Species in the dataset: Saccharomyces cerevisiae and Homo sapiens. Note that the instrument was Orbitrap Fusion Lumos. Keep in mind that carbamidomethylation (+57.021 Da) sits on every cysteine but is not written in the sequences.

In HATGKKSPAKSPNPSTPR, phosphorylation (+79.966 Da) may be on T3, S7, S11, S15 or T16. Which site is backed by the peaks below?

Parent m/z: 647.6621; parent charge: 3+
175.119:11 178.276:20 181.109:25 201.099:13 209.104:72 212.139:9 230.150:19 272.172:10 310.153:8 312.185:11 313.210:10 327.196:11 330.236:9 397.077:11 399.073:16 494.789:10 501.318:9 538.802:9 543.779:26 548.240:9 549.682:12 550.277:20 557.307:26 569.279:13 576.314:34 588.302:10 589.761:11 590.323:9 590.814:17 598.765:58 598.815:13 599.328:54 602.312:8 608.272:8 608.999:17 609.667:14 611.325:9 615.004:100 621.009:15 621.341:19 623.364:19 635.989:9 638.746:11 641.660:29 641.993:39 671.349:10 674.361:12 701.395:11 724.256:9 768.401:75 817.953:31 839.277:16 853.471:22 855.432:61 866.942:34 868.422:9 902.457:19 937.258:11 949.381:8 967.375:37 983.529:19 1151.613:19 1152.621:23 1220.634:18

Answer: S7 (HATGKKS[Phospho]PAKSPNPSTPR). What is seen for b3 at 310.153, b6^2 at 312.185 and b6 at 623.364 fits S7 and does not fit T3. Agreement with b10^2 at 543.779, y11^2 at 576.314 and y8 at 855.432 is found for S7 but not for S11. The signal assigned to y11^2 at 576.314, y7 at 768.401 and y8 at 855.432 is compatible with S7 and not with S15.

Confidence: 0.99
Ions assigned:
- 175.119: y1
- 181.109: a2
- 209.104: b2
- 272.172: y2
- 310.153: b3
- 312.185: b6^2
- 494.789: b10-98^2
- 543.779: b10^2
- 557.307: y5
- 576.314: y11^2
- 615.004: parent-98^3
- 623.364: b6
- 641.660: parent-18^3
- 641.993: parent-17^3
- 671.349: y6
- 768.401: y7
- 817.953: y16-98^2
- 853.471: y17-98^2
- 855.432: y8
- 866.942: y16^2
- 902.457: y17^2
- 983.529: y9
- 1151.613: y11
- 1152.621: y11 isotope
- 1220.634: y12-98